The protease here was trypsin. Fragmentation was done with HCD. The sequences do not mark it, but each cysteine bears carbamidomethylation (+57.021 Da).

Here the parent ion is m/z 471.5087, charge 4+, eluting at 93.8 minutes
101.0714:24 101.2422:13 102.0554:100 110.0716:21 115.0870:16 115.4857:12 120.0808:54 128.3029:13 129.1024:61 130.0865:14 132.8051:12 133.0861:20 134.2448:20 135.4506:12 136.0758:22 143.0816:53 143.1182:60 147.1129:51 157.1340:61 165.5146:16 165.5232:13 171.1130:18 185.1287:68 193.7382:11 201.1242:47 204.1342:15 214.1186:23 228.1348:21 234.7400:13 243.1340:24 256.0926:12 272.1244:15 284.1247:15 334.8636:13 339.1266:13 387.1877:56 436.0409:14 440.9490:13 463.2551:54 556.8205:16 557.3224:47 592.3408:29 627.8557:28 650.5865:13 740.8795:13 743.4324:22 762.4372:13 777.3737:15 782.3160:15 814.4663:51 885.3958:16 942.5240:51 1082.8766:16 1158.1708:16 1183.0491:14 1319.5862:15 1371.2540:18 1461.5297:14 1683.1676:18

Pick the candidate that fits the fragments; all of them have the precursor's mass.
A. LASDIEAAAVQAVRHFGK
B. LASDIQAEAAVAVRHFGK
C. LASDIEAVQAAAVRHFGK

Choose A, LASDIEAAAVQAVRHFGK.

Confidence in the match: firm
Peak assignments: 102.0554 E immonium; 185.1287 b2; 129.1024 y1-H2O; 157.1340 a2; 387.1877 b4; 120.0808 F immonium; 463.2551 y8-NH3++; 147.1129 y1; 814.4663 y7; 942.5240 y8; 592.3408 y11++; 627.8557 y12++; 101.0714 Q immonium; 214.1186 int(AAA); 743.4324 y6; 110.0716 H immonium; 556.8205 y10++; 272.1244 int(EAA); 204.1342 y2; 130.0865 y1-NH3